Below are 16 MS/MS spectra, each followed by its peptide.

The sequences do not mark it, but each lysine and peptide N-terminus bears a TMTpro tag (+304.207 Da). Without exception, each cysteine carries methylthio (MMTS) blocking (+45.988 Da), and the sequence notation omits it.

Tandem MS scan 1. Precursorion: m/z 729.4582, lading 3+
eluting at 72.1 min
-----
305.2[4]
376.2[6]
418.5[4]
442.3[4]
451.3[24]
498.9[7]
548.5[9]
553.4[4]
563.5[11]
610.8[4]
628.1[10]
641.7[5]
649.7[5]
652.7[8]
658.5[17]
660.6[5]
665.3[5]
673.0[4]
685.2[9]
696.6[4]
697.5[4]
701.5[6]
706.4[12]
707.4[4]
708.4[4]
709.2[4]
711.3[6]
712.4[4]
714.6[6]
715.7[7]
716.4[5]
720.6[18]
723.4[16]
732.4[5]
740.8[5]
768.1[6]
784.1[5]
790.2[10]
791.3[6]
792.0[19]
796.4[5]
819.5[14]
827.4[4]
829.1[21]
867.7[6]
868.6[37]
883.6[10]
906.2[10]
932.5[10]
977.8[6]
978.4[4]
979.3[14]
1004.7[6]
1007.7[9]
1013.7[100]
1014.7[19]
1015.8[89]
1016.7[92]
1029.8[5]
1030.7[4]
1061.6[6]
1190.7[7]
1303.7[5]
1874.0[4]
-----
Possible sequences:
1) ATTQILEELKK, almost certain, 99%
Formula: C80[13C]21H175N17[15N]6O28; Explained intensity: 26%; Source protein: Centromere protein F (CENPF, P49454); Protein's organism: Homo sapiens; Order taken from the database: T2-Q4
Assigned peaks:
b(1)	376.2
y(2)^2	442.3
y(1)	451.3
y(3)^2	498.9
y(4)^2	563.5
y(5)^2	628.1
b(9)^2	652.7
b(4)	706.4
b(4) M+1	707.4
parent-H2O^3	723.4
b(5)	819.5
b(10)^2	868.6
y(2)	883.6
y(10)^2	906.2
b(6)	932.5
b(7)	1061.6
b(8)	1190.7
b(9)	1303.7

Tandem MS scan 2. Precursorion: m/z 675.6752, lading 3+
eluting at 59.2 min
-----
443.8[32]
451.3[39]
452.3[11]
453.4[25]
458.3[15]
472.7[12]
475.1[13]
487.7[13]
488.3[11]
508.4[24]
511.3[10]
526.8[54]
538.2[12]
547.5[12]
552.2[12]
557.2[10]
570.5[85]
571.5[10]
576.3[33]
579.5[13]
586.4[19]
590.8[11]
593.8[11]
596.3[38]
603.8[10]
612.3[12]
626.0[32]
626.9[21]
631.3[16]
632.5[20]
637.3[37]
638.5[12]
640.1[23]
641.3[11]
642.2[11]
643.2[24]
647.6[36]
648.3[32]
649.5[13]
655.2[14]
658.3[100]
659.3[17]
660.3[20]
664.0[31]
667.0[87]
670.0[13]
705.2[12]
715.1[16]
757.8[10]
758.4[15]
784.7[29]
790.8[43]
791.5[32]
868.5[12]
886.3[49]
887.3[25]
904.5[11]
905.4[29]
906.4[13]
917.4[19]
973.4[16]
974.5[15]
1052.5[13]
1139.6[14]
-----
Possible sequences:
1) VATEAEFSPEDSPSVR, almost certain, 99%
Formula: C81[13C]7H138N20[15N]2O32; Explained intensity: 28%; Source protein: Phosphoinositide 3-kinase adapter protein 1 (PIK3AP1, Q6ZUJ8); Protein's organism: Homo sapiens; Order taken from the database: V1-T3, A5-E6, P9-E10, D11-S12, P13-R16
Assigned peaks:
y(8)^2	443.8
y(4)	458.3
b(8)^2	570.5
b(3)	576.3
y(6)-NH3	643.2
y(6)	660.3
b(4)	705.2
b(5)-H2O	758.4
b(12)^2	784.7
y(8)	886.3
y(8) M+1	887.3
b(6)	905.4
b(6) M+1	906.4
y(9)	973.4
b(7)	1052.5
b(8)	1139.6

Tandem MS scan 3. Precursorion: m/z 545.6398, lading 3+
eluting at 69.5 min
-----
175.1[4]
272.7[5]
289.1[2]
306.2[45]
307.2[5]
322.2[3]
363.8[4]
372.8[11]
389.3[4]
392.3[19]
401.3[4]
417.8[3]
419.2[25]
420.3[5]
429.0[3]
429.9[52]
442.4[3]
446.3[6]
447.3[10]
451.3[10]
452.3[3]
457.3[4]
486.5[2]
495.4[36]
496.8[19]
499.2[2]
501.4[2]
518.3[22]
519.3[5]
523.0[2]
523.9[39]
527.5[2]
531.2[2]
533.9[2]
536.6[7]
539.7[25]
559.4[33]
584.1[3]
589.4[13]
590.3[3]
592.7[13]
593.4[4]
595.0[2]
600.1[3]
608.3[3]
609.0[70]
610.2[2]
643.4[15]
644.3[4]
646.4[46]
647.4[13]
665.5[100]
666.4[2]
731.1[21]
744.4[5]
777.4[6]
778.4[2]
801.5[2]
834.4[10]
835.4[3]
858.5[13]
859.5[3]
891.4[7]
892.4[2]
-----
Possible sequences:
1) AAPVTGGMGAVLMR, almost certain, 99%
Formula: C64[13C]7H124N18[15N]2O19S2; Explained intensity: 86%; Source protein: Protein SON (SON, P18583); Protein's organism: Homo sapiens; Order taken from the database: A1-A2, P3-V4
Assigned peaks:
y(1)	175.1
y(2)	306.2
b(5)^2	372.8
y(7)^2	389.3
y(8)^2	417.8
y(3)	419.2
y(3) M+1	420.3
b(7)^2	429.9
y(9)^2	446.3
b(2)	447.3
b(8)^2	495.4
y(10)^2	496.8
y(4)	518.3
y(4) M+1	519.3
b(9)^2	523.9
parent-H2O^3	539.7
b(10)^2	559.4
y(5)	589.4
y(5) M+1	590.3
y(12)^2	595.0
b(11)^2	609.0
b(4)	643.4
b(4) M+1	644.3
y(6)	646.4
y(6) M+1	647.4
b(12)^2	665.5
b(13)^2	731.1
b(5)	744.4
y(7)	777.4
y(7) M+1	778.4
b(6)	801.5
y(8)	834.4
y(8) M+1	835.4
b(7)	858.5
b(7) M+1	859.5
y(9)	891.4
y(9) M+1	892.4

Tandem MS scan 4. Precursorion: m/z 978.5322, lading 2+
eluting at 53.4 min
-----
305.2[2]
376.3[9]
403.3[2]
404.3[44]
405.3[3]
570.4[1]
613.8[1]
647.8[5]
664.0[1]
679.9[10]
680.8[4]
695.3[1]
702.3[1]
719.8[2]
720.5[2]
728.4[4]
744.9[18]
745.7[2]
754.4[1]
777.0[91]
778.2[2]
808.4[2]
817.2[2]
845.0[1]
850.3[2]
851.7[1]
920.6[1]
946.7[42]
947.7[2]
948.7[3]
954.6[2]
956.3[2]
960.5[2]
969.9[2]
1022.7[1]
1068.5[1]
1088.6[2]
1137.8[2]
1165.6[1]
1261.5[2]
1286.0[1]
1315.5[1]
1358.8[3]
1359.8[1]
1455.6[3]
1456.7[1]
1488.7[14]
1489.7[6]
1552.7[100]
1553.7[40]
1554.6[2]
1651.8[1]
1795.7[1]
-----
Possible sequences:
1) VPPPPQSVSM(ox)AEQLR, highly likely, 90%
Formula: C79[13C]7H143N21[15N]2O26S; Explained intensity: 69%; Source protein: SHC-transforming protein 1 (SHC1, P29353); Protein's organism: Homo sapiens; Order taken from the database: P4-Q6, S7-R15
Assigned peaks:
a(1)	376.3
b(1)	404.3
b(1) M+1	405.3
y(12)^2	679.9
y(13)^2	728.4
y(14)^2	777.0
b(6)	920.6
b(8)-H2O	1088.6
y(12)	1358.8
y(12) M+1	1359.8
y(13)	1455.6
y(13) M+1	1456.7
y(14)	1552.7
y(14) M+1	1553.7

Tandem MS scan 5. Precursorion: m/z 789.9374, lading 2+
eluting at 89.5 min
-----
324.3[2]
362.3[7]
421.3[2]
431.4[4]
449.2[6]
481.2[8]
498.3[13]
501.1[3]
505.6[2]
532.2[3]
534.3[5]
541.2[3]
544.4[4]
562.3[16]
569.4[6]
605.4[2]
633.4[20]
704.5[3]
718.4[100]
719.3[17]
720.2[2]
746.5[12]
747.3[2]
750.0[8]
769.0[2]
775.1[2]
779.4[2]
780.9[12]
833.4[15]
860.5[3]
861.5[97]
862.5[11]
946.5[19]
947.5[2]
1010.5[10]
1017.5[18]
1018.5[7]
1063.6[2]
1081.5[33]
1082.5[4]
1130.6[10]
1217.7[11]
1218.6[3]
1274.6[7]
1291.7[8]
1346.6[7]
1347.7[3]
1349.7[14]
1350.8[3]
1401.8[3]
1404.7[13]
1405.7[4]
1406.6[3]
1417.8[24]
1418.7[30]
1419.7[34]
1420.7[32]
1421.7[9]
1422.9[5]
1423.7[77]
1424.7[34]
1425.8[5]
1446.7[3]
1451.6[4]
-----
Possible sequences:
1) GSLALDCAPLLR, almost certain, 99%
Formula: C62[13C]7H120N16[15N]2O19S2; Explained intensity: 61%; Source protein: ALK tyrosine kinase receptor (ALK, Q9UM73); Protein's organism: Homo sapiens; Order taken from the database: P9-L10
Assigned peaks:
b(1)	362.3
a(2)	421.3
b(2)-H2O	431.4
b(2)	449.2
y(4)-NH3	481.2
y(4)	498.3
a(3)	534.3
b(3)-H2O	544.4
b(3)	562.3
y(5)	569.4
a(4)	605.4
b(4)	633.4
y(6)	718.4
y(6) M+1	719.3
b(5)	746.5
b(5) M+1	747.3
parent-H2O^2	780.9
y(7)	833.4
b(6)	861.5
b(6) M+1	862.5
y(8)	946.5
y(8) M+1	947.5
b(7)	1010.5
y(9)	1017.5
y(9) M+1	1018.5
b(8)-H2O	1063.6
b(8)	1081.5
b(8) M+1	1082.5
y(10)	1130.6
y(11)	1217.7
y(11) M+1	1218.6
b(10)-NH3	1274.6
b(10)	1291.7
b(11)	1404.7
b(11) M+1	1405.7

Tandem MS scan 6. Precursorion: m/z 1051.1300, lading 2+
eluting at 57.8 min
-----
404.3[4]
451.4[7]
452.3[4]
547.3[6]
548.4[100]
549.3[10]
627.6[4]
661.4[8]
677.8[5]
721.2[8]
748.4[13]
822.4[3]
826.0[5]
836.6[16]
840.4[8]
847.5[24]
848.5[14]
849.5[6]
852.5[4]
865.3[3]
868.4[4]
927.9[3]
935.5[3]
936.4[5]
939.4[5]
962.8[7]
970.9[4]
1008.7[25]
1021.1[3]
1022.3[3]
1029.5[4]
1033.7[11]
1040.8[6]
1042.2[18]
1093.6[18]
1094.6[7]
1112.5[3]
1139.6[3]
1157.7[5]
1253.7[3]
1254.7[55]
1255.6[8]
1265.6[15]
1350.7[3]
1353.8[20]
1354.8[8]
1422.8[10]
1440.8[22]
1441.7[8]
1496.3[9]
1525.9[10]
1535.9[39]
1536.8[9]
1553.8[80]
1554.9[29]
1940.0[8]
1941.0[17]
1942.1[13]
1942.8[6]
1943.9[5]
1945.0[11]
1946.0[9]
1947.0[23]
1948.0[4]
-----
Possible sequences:
1) VKGDMDVSLPK, almost certain, 99%
Formula: C75[13C]21H164N16[15N]6O26S; Explained intensity: 72%; Source protein: Neuroblast differentiation-associated protein AHNAK (AHNAK, Q09666); Protein's organism: Homo sapiens; Order taken from the database: G3-D4
Assigned peaks:
b(1)	404.3
y(1)	451.4
y(7)^2	547.3
y(2)	548.4
y(2) M+1	549.3
y(3)	661.4
y(4)	748.4
b(10)^2	826.0
b(2)	836.6
y(5)	847.5
y(5) M+1	848.5
b(4)	1008.7
parent-H2O^2	1042.2
y(7)	1093.6
y(7) M+1	1094.6
b(5)	1139.6
b(6)	1254.7
b(6) M+1	1255.6
y(9)	1265.6
b(7)	1353.8
b(7) M+1	1354.8
b(8)-H2O	1422.8
b(8)	1440.8
b(8) M+1	1441.7
a(9)	1525.9
b(9)-H2O	1535.9
b(9)	1553.8
b(9) M+1	1554.9

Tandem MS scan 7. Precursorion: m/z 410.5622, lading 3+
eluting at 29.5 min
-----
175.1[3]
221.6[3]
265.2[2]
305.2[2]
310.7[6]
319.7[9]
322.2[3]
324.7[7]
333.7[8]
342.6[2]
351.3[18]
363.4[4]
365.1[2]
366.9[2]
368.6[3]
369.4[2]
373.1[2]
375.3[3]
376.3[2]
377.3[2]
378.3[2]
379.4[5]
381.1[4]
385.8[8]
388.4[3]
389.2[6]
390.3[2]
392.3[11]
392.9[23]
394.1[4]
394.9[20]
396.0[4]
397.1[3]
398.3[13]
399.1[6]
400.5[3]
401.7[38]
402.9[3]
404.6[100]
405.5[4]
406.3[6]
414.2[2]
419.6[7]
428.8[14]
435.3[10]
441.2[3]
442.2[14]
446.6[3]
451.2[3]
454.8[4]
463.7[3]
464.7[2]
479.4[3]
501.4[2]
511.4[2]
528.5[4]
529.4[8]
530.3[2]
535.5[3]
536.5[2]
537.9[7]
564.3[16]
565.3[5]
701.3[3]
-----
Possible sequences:
1) HSHEIFR, almost certain, 99%
Formula: C49[13C]7H85N15[15N]2O14; Explained intensity: 47%; Source protein: Transcription termination factor 1 (TTF1, Q15361); Protein's organism: Homo sapiens; Order taken from the database: none
Assigned peaks:
y(1)	175.1
y(2)	322.2
y(5)^2	351.3
y(6)-H2O^2	385.8
y(6)^2	394.9
b(4)^2	398.3
parent-H2O^3	404.6
y(3)	435.3
b(1)	442.2
b(2)	529.4
b(2) M+1	530.3
y(4)	564.3
y(4) M+1	565.3
y(5)	701.3

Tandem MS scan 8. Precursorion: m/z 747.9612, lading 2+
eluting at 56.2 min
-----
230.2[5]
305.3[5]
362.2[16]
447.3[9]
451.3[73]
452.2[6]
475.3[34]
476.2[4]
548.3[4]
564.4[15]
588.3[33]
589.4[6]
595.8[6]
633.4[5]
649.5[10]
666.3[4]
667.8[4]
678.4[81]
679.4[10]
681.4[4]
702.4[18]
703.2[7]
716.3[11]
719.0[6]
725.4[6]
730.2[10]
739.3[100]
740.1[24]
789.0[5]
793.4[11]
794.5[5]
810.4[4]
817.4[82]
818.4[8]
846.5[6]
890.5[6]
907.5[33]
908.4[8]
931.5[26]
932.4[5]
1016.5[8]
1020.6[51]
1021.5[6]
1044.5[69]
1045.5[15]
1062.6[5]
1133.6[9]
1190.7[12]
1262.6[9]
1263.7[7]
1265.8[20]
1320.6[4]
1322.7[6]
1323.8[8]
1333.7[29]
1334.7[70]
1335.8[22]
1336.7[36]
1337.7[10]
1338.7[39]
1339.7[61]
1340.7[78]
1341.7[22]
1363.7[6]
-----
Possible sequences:
1) GILNDNIK, almost certain, 99%
Formula: C54[13C]14H117N13[15N]4O19; Explained intensity: 57%; Source protein: Lysine-specific demethylase RSBN1L (RSBN1L, Q6PCB5); Protein's organism: Homo sapiens; Order taken from the database: none
Assigned peaks:
b(1)	362.2
a(2)	447.3
y(1)	451.3
y(1) M+1	452.2
b(2)	475.3
b(2) M+1	476.2
y(2)	564.4
b(3)	588.3
b(3) M+1	589.4
y(3)	678.4
y(3) M+1	679.4
b(4)	702.4
b(4) M+1	703.2
parent-H2O^2	739.3
y(4)	793.4
y(4) M+1	794.5
b(5)	817.4
b(5) M+1	818.4
y(5)-NH3	890.5
y(5)	907.5
y(5) M+1	908.4
b(6)	931.5
b(6) M+1	932.4
y(6)	1020.6
y(6) M+1	1021.5
b(7)	1044.5
b(7) M+1	1045.5
y(7)	1133.6

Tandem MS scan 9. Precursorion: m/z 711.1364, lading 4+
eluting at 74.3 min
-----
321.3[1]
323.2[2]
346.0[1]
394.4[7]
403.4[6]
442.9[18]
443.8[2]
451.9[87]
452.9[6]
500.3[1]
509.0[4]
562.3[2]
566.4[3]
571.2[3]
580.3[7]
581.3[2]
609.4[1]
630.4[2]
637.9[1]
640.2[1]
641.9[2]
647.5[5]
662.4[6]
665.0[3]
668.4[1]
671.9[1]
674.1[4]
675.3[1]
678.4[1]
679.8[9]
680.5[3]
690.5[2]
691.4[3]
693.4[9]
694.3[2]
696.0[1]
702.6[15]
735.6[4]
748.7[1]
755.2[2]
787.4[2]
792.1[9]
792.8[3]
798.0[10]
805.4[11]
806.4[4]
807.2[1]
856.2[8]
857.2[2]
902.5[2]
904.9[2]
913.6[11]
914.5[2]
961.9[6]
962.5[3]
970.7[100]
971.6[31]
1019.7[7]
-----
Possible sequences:
1) LSQLEEHLSQLQDNPPQEK, highly likely, 90%
Formula: C111[13C]14H203N29[15N]4O41; Explained intensity: 60%; Source protein: Nuclear mitotic apparatus protein 1 (NUMA1, Q14980); Protein's organism: Homo sapiens; Order taken from the database: L1-Q10, P16-Q17, E18-K19
Assigned peaks:
y(4)^2	403.4
y(5)^2	451.9
y(6)^2	509.0
y(7)^2	566.4
y(2)	580.3
y(2) M+1	581.3
b(9)-H2O^2	662.4
y(3)-NH3	691.4
b(10)^2	735.6
b(11)^2	792.1
y(4)	805.4
y(4) M+1	806.4
b(12)^2	856.2
y(5)	902.5
b(13)^2	913.6
b(14)^2	970.7

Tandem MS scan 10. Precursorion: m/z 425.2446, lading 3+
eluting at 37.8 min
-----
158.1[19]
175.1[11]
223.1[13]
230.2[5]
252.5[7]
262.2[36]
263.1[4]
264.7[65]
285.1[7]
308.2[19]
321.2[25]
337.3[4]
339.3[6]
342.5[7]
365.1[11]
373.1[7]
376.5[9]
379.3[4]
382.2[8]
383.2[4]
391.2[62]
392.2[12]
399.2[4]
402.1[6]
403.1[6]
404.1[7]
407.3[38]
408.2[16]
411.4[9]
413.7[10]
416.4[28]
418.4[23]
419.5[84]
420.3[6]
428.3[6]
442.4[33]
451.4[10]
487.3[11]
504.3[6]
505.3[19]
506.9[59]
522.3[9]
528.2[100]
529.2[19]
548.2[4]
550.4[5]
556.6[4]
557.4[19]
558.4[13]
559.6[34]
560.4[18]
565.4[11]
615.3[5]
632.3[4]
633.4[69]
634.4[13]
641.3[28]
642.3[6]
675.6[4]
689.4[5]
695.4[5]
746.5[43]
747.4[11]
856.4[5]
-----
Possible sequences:
1) LSQLHESR, almost certain, 99%
Formula: C48[13C]7H93N15[15N]2O17; Explained intensity: 66%; Source protein: Epidermal growth factor receptor substrate 15-like 1 (EPS15L1, Q9UBC2); Protein's organism: Homo sapiens; Order taken from the database: none
Assigned peaks:
y(1)-NH3	158.1
y(1)	175.1
y(2)	262.2
y(4)^2	264.7
y(5)^2	321.2
y(3)	391.2
y(3) M+1	392.2
b(1)	418.4
parent-H2O^3	419.5
b(5)^2	442.4
b(2)-H2O	487.3
b(2)	505.3
b(6)^2	506.9
y(4)	528.2
y(4) M+1	529.2
b(7)^2	550.4
b(3)-H2O	615.3
b(3)	633.4
b(3) M+1	634.4
y(5)	641.3
y(5) M+1	642.3
b(4)	746.5
b(4) M+1	747.4
y(7)	856.4

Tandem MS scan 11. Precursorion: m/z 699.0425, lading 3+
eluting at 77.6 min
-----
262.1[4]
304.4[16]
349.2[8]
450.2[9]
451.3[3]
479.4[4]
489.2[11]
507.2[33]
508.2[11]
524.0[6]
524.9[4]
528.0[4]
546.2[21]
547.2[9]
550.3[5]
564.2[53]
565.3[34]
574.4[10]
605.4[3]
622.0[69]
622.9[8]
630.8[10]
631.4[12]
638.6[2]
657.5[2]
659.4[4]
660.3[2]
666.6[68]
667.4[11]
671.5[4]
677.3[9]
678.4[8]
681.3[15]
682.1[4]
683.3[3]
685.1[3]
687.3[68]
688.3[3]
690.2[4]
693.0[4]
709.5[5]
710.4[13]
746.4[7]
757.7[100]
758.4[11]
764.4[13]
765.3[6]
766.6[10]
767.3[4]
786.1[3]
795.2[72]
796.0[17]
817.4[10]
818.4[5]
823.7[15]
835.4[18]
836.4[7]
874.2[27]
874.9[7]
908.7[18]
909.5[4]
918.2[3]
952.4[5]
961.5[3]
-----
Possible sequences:
1) NMPGLSAATLASLGGTSSR, almost certain, 99%
Formula: C81[13C]7H152N24[15N]2O30S; Explained intensity: 75%; Source protein: Leucine-rich repeat flightless-interacting protein 1 (LRRFIP1, Q32MZ4); Protein's organism: Homo sapiens; Order taken from the database: N1-M2, P3-L5, S6-T9, S18-R19
Assigned peaks:
y(2)	262.1
y(3)	349.2
y(4)	450.2
y(4) M+1	451.3
y(5)-H2O	489.2
y(5)	507.2
y(5) M+1	508.2
y(6)-H2O	546.2
y(6)-H2O M+1	547.2
b(2)	550.3
y(6)	564.2
b(9)^2	574.4
b(10)-H2O^2	622.0
b(10)^2 or y(14)-H2O^2	630.8
y(7)-H2O	659.4
b(11)^2	666.6
y(7)	677.3
b(4)-NH3 or y(15)-H2O^2	687.3
y(8)-H2O	746.4
b(13)-H2O^2	757.7
y(8)	764.4
y(8) M+1	765.3
b(13)^2	766.6
b(14)^2	795.2
b(5)	817.4
b(5) M+1	818.4
b(15)^2	823.7
y(9)	835.4
y(9) M+1	836.4
b(16)^2	874.2
b(17)-H2O^2	908.7

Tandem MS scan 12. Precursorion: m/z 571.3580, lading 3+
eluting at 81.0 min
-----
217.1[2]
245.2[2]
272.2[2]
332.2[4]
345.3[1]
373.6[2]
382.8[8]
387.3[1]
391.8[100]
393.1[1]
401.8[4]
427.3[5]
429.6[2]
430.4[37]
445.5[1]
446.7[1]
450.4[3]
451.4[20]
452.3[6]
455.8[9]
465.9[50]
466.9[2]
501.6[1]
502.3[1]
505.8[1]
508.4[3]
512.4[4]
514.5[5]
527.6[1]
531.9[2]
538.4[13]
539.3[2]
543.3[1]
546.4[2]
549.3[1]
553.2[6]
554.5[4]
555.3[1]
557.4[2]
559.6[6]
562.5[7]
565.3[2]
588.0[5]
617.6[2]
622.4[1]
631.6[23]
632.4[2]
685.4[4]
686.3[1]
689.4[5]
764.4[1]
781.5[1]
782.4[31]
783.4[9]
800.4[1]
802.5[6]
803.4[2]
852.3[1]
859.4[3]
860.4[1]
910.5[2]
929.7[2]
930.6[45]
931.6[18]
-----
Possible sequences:
1) TIGIIGAPFSK, almost certain, 99%
Formula: C68[13C]14H136N14[15N]4O20; Explained intensity: 82%; Source protein: Arginase-1 (ARG1, P05089); Protein's organism: Homo sapiens; Order taken from the database: T1-I4
Assigned peaks:
y(4)^2	391.8
b(5)^2	401.8
y(5)^2	427.3
b(6)^2	430.4
y(1)	451.4
y(1) M+1	452.3
y(6)^2	455.8
b(7)^2	465.9
y(7)^2	512.4
b(8)^2	514.5
y(2)	538.4
y(2) M+1	539.3
b(9)^2	588.0
b(10)^2	631.6
y(3)	685.4
y(3) M+1	686.3
b(4)	689.4
y(4)	782.4
y(4) M+1	783.4
b(5)	802.5
b(5) M+1	803.4
b(6)	859.4
b(6) M+1	860.4
b(7)	930.6
b(7) M+1	931.6

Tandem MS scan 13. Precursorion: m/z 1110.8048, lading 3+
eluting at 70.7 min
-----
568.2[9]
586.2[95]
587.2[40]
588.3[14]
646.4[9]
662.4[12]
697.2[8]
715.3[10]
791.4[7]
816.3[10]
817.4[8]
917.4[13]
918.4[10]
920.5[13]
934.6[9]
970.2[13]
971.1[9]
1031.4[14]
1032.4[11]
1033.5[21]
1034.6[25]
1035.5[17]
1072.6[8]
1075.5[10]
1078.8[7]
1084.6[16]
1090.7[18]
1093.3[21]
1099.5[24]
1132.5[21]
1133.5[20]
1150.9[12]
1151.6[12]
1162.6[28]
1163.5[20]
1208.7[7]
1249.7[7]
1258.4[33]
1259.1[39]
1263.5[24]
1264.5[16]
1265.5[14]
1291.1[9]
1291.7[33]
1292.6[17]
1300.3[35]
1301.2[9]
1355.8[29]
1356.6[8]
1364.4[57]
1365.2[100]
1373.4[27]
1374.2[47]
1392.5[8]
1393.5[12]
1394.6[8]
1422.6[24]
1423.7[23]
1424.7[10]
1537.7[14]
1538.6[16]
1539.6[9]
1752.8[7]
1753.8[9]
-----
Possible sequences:
1) GNSVEELEEMDSQDAEMTNTTEPMDHS, almost certain, 99%
Formula: C126[13C]7H209N33[15N]2O58S3; Explained intensity: 51%; Source protein: Deubiquitinating protein VCPIP1 (VCPIP1, Q96JH7); Protein's organism: Homo sapiens; Order taken from the database: G1-V4, S12-Q13, P23-S27
Assigned peaks:
y(5)-H2O	568.2
y(5)	586.2
y(5) M+1	587.2
b(4)	662.4
y(6)-H2O	697.2
y(6)	715.3
b(5)	791.4
y(7)	816.3
y(8)	917.4
y(8) M+1	918.4
b(6)	920.5
b(14)^2	934.6
b(15)^2	970.2
y(9)	1031.4
y(9) M+1	1032.4
b(7)	1033.5
b(16)^2	1034.6
y(10)	1132.5
b(8)	1162.6
b(8) M+1	1163.5
b(20)^2	1258.4
y(11)	1263.5
y(11) M+1	1264.5
b(9)	1291.7
b(9) M+1	1292.6
b(22)^2	1373.4
y(12)	1392.5
b(10)	1422.6
b(10) M+1	1423.7
b(11)	1537.7
b(11) M+1	1538.6
b(13)	1752.8
b(13) M+1	1753.8

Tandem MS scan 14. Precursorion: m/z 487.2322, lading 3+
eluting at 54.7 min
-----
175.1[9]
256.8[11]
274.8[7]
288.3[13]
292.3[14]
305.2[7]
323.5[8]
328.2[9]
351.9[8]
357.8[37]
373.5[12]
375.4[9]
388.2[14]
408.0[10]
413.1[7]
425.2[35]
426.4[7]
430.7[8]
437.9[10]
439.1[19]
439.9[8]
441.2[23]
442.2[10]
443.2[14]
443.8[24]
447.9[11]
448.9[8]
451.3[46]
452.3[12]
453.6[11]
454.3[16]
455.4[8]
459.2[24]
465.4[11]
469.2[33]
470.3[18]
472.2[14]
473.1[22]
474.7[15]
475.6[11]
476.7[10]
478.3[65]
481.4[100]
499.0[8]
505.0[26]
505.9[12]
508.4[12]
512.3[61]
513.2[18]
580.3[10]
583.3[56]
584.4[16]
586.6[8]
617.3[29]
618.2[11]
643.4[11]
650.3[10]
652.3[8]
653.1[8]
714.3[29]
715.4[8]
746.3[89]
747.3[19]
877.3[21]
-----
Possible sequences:
1) CYEMASHLR, almost certain, 99%
Formula: C55[13C]7H99N15[15N]2O17S3; Explained intensity: 52%; Source protein: Profilin-1 (PFN1, P07737); Protein's organism: Homo sapiens; Order taken from the database: none
Assigned peaks:
y(1)	175.1
y(4)^2	256.8
y(2)	288.3
y(5)^2	292.3
y(6)^2	357.8
y(7)-H2O^2	413.1
y(3)	425.2
y(3) M+1	426.4
b(1)	454.3
b(5)^2	474.7
parent-H2O^3	481.4
y(4)	512.3
y(4) M+1	513.2
y(5)	583.3
y(5) M+1	584.4
b(7)^2	586.6
b(2)	617.3
b(2) M+1	618.2
b(8)^2	643.4
y(6)	714.3
y(6) M+1	715.4
b(3)	746.3
b(3) M+1	747.3
b(4)	877.3

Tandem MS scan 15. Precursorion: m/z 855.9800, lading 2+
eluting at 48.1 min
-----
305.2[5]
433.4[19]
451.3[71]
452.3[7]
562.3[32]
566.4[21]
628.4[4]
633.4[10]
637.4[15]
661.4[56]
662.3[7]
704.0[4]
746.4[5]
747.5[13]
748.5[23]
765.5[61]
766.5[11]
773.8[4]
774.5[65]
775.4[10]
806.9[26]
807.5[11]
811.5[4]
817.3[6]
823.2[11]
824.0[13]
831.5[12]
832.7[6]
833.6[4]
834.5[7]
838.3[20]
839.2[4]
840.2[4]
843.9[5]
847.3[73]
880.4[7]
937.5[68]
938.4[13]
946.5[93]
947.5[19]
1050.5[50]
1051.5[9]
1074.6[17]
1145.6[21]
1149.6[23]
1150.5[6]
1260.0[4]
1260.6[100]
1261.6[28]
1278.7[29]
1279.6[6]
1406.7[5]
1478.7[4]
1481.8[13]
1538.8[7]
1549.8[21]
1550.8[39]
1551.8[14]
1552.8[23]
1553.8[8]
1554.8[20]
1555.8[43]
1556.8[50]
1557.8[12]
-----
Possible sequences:
1) QEVIGDQADK, almost certain, 99%
Formula: C61[13C]14H125N15[15N]4O25; Explained intensity: 69%; Source protein: Chromodomain-helicase-DNA-binding protein 7 (CHD7, Q9P2D1); Protein's organism: Homo sapiens; Order taken from the database: none
Assigned peaks:
b(1) or y(1)-H2O	433.4
y(1)	451.3
y(1) M+1	452.3
b(2)	562.3
y(2)	566.4
a(3)	633.4
y(3)	637.4
b(3)	661.4
b(3) M+1	662.3
a(4)	746.4
y(4)-H2O	747.5
y(4)-NH3	748.5
y(4)	765.5
y(4) M+1	766.5
b(4)	774.5
b(4) M+1	775.4
b(5)	831.5
parent-H2O^2	847.3
y(5)	880.4
y(6)	937.5
y(6) M+1	938.4
b(6)	946.5
b(6) M+1	947.5
y(7)	1050.5
y(7) M+1	1051.5
b(7)	1074.6
b(8)	1145.6
y(8)	1149.6
y(8) M+1	1150.5
b(9)	1260.6
y(9)	1278.7
y(9) M+1	1279.6

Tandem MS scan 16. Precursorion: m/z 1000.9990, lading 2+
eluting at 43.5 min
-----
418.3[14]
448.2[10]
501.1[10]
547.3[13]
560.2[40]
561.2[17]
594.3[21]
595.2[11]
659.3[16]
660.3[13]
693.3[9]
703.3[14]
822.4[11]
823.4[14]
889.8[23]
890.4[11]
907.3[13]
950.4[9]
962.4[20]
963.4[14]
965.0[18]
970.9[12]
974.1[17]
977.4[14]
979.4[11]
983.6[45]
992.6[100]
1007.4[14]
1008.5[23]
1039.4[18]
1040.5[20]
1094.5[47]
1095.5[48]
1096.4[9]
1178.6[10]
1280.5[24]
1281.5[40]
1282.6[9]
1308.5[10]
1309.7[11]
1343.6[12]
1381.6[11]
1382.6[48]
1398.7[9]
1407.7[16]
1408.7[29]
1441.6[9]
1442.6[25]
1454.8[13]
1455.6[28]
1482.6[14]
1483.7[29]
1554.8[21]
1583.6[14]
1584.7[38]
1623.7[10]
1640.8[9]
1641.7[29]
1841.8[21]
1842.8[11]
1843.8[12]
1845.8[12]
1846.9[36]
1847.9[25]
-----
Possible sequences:
1) IEGTQESQMVGSSSTR, highly likely, 90%
Formula: C74[13C]7H138N22[15N]2O32S; Explained intensity: 13%; Source protein: Inactive tyrosine-protein kinase PEAK1 (PEAK1, Q9H792); Protein's organism: Homo sapiens; Order taken from the database: G3-E6, S7-M9, G11-R16
Assigned peaks:
b(1)	418.3
b(2)	547.3
y(6)	594.3
y(6) M+1	595.2
y(7)	693.3
b(6)	962.4
b(6) M+1	963.4
y(10)	1039.4
b(9)	1308.5
b(10)	1407.7
y(14)	1454.8
y(15)	1583.6

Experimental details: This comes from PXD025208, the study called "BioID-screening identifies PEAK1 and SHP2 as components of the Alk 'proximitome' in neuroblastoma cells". Derived from Homo sapiens. Streptavidin pull-down of biotinylated proteins, on-bead LysC/trypsin digestion, TMTpro 16-plex labelling, high-pH reversed-phase fractionation into 5 fractions; nanoLC C18 on Orbitrap Fusion Lumos, SPS-MS3 reporter quantitation. Sample details: strain: neuroblastoma cell line expressing inducible ALK-BirA*; material: cells; extract: streptavidin pull-down of biotinylated proteins. Peptides were produced with trypsin as the protease. The instrument in this experiment was Orbitrap Fusion Lumos; ions were fragmented by CID. MS2 resolution: low (0.5 m/z tolerance).